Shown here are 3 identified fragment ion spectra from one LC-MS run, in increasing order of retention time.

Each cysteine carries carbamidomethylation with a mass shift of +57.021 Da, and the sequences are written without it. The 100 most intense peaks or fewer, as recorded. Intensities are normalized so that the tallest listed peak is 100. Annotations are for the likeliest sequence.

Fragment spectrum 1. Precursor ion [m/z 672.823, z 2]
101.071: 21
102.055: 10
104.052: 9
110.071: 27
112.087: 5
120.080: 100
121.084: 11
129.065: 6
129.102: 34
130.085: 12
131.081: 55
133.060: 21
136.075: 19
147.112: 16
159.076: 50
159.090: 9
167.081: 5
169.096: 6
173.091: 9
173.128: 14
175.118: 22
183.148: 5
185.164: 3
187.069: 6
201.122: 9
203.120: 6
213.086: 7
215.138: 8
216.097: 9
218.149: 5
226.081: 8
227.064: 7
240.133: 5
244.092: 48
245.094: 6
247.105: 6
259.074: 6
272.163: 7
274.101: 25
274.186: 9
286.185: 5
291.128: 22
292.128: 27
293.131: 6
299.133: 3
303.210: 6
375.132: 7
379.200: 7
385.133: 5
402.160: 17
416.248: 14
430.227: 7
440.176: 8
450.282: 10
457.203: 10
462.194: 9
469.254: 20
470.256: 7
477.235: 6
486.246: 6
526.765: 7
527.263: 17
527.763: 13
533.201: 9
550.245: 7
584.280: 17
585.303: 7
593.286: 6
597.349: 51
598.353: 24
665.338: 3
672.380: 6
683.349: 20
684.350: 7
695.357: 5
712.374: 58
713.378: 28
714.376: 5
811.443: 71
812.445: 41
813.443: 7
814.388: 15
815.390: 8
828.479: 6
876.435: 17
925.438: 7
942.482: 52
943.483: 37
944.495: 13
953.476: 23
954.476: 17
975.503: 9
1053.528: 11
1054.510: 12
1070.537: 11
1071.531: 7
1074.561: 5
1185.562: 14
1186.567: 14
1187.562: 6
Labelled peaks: y1 +K (147.112), y2 +R (303.210), y3 +F (450.282), y4 +F (597.349), y5 +D (712.374), y6 +V (811.443), y7 +M (942.482), y8 +Q (1070.537), y9 +D (1185.562), y9++ (593.286), b2 +SA (159.076), b3 +D (274.101), b4 +Q (402.160), b5 +M (533.201), y1-H2O (129.102), y1-NH3 (130.085), y2-NH3 (286.185), y5-NH3 (695.357), y8-H2O++ (526.765), y8-NH3++ (527.263), y9-H2O++ (584.280), b4-NH3 (385.133), a2 (131.081), internal AD (187.069), internal DQ-CO (216.097), internal DQ (244.092), internal DQM (375.132), immonium Q (101.071), immonium M (104.052), immonium R-NH3 (112.087), immonium F (120.080), immonium F M+1 (121.084), internal DQ M+1 (245.094), y8-NH3++ M+1 (527.763), y4 M+1 (598.353), y5 M+1 (713.378), y5 M+2 (714.376), y6 M+1 (812.445), y6 M+2 (813.443), y7 M+1 (943.483), y9 M+1 (1186.567), y9 M+2 (1187.562)
Peptide call: SADQMVDFFRK isolated at M+1
Probability correct: 0.99
Modifications: none; Share of listed intensity explained: 62%; Bond coverage: 9 of 10

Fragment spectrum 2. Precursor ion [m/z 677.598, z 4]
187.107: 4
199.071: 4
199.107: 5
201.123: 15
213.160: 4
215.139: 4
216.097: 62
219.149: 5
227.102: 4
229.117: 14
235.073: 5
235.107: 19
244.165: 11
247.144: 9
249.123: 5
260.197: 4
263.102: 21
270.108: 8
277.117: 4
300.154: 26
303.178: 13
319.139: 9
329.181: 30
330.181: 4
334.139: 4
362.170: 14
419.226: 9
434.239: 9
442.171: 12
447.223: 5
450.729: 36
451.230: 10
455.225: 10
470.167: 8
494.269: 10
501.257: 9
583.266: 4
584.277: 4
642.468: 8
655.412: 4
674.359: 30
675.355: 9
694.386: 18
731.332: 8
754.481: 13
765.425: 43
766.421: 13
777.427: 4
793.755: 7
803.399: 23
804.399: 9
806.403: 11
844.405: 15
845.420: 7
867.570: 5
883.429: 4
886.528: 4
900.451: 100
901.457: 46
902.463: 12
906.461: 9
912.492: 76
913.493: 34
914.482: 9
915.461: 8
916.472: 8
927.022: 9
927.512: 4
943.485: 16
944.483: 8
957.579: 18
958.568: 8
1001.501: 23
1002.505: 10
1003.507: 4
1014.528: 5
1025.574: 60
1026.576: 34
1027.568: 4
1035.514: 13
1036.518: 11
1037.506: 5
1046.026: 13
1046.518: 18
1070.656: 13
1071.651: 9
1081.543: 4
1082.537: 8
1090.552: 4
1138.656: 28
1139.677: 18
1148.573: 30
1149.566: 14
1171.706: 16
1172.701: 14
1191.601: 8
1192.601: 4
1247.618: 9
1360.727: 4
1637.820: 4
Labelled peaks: y2 +QR (303.178), y6 (674.359), y7 +E (803.399), y8 +P (900.451), y8++ (450.729), y9 +T (1001.501), y9++ (501.257), y10 +F (1148.573), y11 +V (1247.618), y12 +L (1360.727), y20++ (1081.543), b3 +ALD (300.154), b4 +F (447.223), b20++ (1046.026), y8-NH3 (883.429), b16-NH3++ (845.420), b20-NH3++ (1037.506), a4 (419.226), internal PGN(+0.98) (270.108), internal DFV (362.170), internal PGN(+0.98)GK (455.225), y8++ M+1 (451.230), y7 M+1 (804.399), y8 M+1 (901.457), y8 M+2 (902.463), y9 M+1 (1002.505), y9 M+2 (1003.507), b20++ M+1 (1046.518), y10 M+1 (1149.566)
Peptide call: ALDFVAPGN(+0.98)GKFELVFTPEGGKEQR
Probability correct: 0.85
Modifications: deamidation on N9; Share of listed intensity explained: 36%; Bond coverage: 12 of 24

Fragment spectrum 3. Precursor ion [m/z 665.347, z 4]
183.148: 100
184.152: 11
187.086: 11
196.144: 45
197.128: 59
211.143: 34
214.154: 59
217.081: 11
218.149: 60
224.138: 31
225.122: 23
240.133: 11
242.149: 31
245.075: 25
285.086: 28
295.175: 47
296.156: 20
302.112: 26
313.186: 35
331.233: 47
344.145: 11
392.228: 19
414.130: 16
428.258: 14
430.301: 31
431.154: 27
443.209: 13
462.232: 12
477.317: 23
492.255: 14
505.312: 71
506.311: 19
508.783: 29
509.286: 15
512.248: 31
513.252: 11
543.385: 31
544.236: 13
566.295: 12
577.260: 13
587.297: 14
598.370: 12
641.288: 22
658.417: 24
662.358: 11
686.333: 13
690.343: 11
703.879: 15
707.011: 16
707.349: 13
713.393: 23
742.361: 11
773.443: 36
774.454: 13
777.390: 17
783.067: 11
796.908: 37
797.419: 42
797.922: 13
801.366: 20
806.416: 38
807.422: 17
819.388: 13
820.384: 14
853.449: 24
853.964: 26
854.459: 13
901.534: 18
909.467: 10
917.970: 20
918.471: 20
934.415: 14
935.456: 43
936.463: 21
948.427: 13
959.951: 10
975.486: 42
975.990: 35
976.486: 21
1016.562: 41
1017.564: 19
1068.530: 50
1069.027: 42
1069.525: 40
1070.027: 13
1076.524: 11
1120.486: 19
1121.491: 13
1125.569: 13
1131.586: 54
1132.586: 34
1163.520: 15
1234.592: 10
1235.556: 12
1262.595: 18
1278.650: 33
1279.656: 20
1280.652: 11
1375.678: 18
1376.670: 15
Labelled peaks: y2 +AK (218.149), y3 +I (331.233), y4 +V (430.301), y5 +I (543.385), y6 +D (658.417), y7 +D (773.443), y8 +K (901.534), y9 +D (1016.562), y9++ (508.783), y10 +N(+0.98) (1131.586), y10++ (566.295), y11 +F (1278.650), y12++ +K (703.879), y14++ +GE (796.908), y15++ +L (853.449), y16++ +E (917.970), y17++ +D (975.486), y18++ +W (1068.530), y20++++ +PI (587.297), y21+++ +A (806.416), b2 +QL (242.149), b3 +A (313.186), y16-NH3++ (909.467), b2-H2O (224.138), b2-NH3 (225.122), b3-H2O (295.175), b3-NH3 (296.156), b4-H2O (392.228), b5-H2O (505.312), b8-H2O (935.456), a2 (214.154), internal PI-CO (183.148), internal PI (211.143), internal DE-CO (217.081), internal DE (245.075), internal WD (302.112), internal DDI (344.145), internal WDE (431.154), internal DDIV (443.209), internal GEKF (462.232), internal PIWD (512.248), internal IWDE (544.236), internal PIWDE (641.288), internal PI-CO M+1 (184.152), b5-H2O M+1 (506.311), y9++ M+1 (509.286), internal PIWD M+1 (513.252), y16++ M+1 (918.471), b8-H2O M+1 (936.463), y17++ M+1 (975.990), y17++ M+2 (976.486), y9 M+1 (1017.564), y18++ M+1 (1069.027), y18++ M+2 (1069.525), y18++ M+3 (1070.027), y10 M+1 (1132.586), y11 M+1 (1279.656), y11 M+2 (1280.652)
Peptide call: QLAPIWDELGEKFN(+0.98)DKDDIVIAK
Probability correct: 0.99
Modifications: deamidation on N14; Share of listed intensity explained: 70%; Bond coverage: 18 of 22

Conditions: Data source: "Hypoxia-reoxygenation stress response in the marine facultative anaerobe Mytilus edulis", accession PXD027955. Source organism: Mytilus edulis. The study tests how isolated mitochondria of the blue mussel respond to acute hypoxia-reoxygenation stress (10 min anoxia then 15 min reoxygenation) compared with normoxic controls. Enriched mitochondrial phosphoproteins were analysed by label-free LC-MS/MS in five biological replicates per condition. Sample details: material: digestive gland mitochondria; extract: phosphoprotein enrichment; treatment: hypoxia-reoxygenation (10 min anoxia, 15 min reoxygenation). Proteolysis was carried out with trypsin. Mass spectrometer used: Q Exactive.